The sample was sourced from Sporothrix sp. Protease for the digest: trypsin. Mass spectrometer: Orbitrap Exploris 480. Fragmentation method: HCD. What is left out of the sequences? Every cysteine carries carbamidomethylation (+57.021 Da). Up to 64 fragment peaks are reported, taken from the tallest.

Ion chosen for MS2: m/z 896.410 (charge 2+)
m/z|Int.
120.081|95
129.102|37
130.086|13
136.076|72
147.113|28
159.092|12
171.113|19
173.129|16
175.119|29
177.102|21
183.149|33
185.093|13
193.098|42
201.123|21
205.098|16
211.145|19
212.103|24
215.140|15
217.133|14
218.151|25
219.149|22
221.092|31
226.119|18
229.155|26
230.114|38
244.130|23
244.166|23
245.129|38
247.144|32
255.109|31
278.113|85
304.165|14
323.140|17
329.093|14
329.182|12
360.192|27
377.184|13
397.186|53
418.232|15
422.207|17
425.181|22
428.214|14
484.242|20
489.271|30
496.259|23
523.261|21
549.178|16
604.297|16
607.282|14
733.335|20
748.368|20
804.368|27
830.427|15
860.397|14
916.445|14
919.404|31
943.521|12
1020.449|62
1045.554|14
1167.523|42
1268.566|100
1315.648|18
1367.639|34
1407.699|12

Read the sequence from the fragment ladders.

Precursor m/z = 896.410, charge = 2+, neutral mass = 1790.805 Da.

From the C-terminus, the y series, with water plus one proton (19.018) as its origin:
y1 147.113: +128.095 = K
y2 218.151: +71.038 = A
y4 418.232: +200.081 = a mass that would fit A + E
y5 489.271: +71.039 = A
y6 604.297: +115.026 = D
y7 733.335: +129.038 = E
y8 804.368: +71.033 = A
y9 919.404: +115.036 = D
y10 1020.449: +101.045 = T
y11 1167.523: +147.074 = F
y12 1268.566: +101.043 = T
y13 1367.639: +99.073 = V
Beyond the last y ion, up to the whole peptide (MH+): 424.17 = an unread stretch

b series, read from the N-terminus, starting from a proton (1.007):
b2 221.092: +220.085 = a mass that would fit G + Y
b3 278.113: +57.021 = G
b4 425.181: +147.068 = F

These steps get as far as [220.085]GFVTFTDAEDA[200.081]AK, leaving the gaps open.

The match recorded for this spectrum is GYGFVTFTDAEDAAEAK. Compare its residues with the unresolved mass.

GY accounts for the 220.085 gap (calc. 220.085).
AE accounts for the 200.081 gap (calc. 200.080).
Peptide mass: 1790.800 Da (calculated).

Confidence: almost certain
Identified fragments: 120.08 is immonium F; 129.10 is y1-H2O+; 130.09 is y1-NH3+; 136.08 is immonium Y; 147.11 is y1+; 177.10 is int(GF-CO); 193.10 is a2+; 201.12 is y2-NH3+; 205.10 is int(GF); 218.15 is y2+; 219.15 is int(FV-CO); 221.09 is b2+; 247.14 is int(FV); 278.11 is b3+; 304.17 is int(GFV); 329.18 is y3-H2O+; 397.19 is a4+; 418.23 is y4+; 425.18 is b4+; 489.27 is y5+; 604.30 is y6+; 607.28 is b6-H2O+; 733.34 is y7+; 804.37 is y8+; 919.40 is y9+; 1020.45 is y10+; 1167.52 is y11+; 1268.57 is y12+; 1367.64 is y13+